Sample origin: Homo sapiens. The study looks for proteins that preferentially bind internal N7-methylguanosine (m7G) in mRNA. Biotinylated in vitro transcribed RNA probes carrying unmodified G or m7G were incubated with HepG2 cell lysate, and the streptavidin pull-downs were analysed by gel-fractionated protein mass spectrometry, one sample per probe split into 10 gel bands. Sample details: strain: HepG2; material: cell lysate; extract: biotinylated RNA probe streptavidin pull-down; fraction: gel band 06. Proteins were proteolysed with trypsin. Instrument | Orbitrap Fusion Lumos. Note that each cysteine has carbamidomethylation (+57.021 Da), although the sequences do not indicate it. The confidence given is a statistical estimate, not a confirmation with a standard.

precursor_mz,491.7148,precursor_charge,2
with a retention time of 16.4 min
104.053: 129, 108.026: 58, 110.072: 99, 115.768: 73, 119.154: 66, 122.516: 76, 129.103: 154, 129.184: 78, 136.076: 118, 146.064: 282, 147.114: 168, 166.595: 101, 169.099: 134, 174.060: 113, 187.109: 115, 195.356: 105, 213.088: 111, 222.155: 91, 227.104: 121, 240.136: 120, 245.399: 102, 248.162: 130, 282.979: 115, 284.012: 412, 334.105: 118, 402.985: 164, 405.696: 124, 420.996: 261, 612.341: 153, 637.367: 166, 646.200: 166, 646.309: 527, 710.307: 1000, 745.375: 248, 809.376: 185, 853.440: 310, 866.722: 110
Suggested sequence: [Acetyl]-MVGEM[Oxidation]ETK, probability 98%
Formula: C39H67N9O16S2
Error: +0.3 ppm
Share of listed intensity explained: 44%
Bonds covered: 4 of 7
Species: Homo sapiens
Assigned peaks: {"immonium M": 104.053, "y(1)-H2O": 129.103, "a(1)": 146.064, "y(1)": 147.114, "b(1)": 174.060, "y(2)": 248.162, "y(6)-CH4SO": 646.309, "y(6)": 710.307, "y(7)-CH4SO": 745.375, "y(7)": 809.376}